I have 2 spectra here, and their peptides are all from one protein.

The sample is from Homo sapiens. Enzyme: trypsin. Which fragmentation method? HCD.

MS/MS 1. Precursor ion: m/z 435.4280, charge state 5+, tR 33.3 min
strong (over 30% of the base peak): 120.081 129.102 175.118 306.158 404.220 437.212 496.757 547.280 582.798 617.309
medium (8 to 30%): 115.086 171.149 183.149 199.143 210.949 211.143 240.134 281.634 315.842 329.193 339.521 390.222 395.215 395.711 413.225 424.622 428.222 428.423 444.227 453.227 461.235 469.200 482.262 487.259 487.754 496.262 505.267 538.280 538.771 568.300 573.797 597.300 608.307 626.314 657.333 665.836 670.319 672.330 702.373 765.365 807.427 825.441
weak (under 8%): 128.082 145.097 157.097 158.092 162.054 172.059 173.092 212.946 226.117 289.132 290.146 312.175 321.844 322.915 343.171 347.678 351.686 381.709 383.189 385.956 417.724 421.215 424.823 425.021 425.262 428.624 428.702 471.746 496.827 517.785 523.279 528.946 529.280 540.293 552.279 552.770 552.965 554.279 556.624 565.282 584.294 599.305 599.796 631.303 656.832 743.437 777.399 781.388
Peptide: EKNDKPLPSATARPNTFMR, 99%
Marked peaks: 120.081 = immonium F | 145.097 = internal-AT-CO | 158.092 = y1-NH3 | 173.092 = internal-AT | 175.118 = y1 | 183.149 = internal-PL-CO | 211.143 = internal-PL | 240.134 = b2-H2O | 289.132 = y2-NH3 | 306.158 = y2 | 329.193 = internal-TAR | 347.678 = b6-H2O^2 | 383.189 = y6^2 | 404.220 = b7-H2O^2 | 413.225 = b7^2 | 453.227 = y3 | 461.235 = y7^2 | 469.200 = b4-H2O | 487.754 = y8-H2O^2 | 496.262 = b9-H2O^2 | 496.757 = y8^2 | 505.267 = b9^2 | 538.280 = y9-H2O^2 | 538.771 = y9-NH3^2 | 547.280 = y9^2 | 554.279 = y4 | 573.797 = y10-H2O^2 | 582.798 = y10^2 | 597.300 = b5-H2O | 617.309 = y11-H2O^2 | 626.314 = y11^2 | 665.836 = y12-H2O^2 | 765.365 = y6 | 807.427 = b7-H2O | 825.441 = b7

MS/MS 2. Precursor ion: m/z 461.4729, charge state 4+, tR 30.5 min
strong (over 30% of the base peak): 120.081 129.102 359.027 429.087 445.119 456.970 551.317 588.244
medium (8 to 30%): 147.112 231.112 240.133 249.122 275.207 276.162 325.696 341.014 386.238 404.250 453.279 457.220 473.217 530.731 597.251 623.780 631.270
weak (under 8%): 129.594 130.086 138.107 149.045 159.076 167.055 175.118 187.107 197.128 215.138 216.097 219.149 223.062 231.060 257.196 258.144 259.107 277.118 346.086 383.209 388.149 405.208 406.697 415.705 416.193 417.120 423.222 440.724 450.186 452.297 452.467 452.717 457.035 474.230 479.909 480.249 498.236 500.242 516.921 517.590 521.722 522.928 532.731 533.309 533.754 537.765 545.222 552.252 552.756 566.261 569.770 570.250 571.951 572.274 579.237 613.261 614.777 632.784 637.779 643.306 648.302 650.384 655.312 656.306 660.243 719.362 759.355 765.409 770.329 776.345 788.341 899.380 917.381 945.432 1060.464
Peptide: EFEKDKADDDVFEKK, 99%
Marked peaks: 120.081 = immonium F | 129.102 = y1-H2O | 129.594 = y2-NH3^2 | 130.086 = y1-NH3 | 138.107 = y2^2 | 147.112 = y1 | 231.060 = internal-DD | 240.133 = internal-EK-H2O | 249.122 = a2 | 257.196 = y2-H2O | 258.144 = internal-EK | 259.107 = b2-H2O | 275.207 = y2 | 276.162 = y4^2 | 277.118 = b2 | 325.696 = y5^2 | 346.086 = internal-DDD | 383.209 = y6^2 | 386.238 = y3-H2O | 388.149 = b3-H2O | 404.250 = y3 | 415.705 = b7-H2O^2 | 416.193 = b7-NH3^2 | 440.724 = y7^2 | 456.970 = p-H2O^4 | 457.220 = p-NH3^4 | 473.217 = b8-H2O^2 | 479.909 = y12^3 | 498.236 = y8^2 | 522.928 = y13^3 | 530.731 = b9-H2O^2 | 533.309 = y4-H2O | 533.754 = y9^2 | 551.317 = y4 | 566.261 = b14^3 | 571.951 = y14^3 | 588.244 = b10-H2O^2 | 597.251 = b10^2 | 631.270 = b5-H2O | 637.779 = b11-H2O^2 | 650.384 = y5 | 655.312 = y11^2 | 719.362 = y12^2 | 765.409 = y6 | 945.432 = b8-H2O | 1060.464 = b9-H2O

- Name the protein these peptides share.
  Eukaryotic translation initiation factor 4 gamma 3 (EIF4G3, O43432).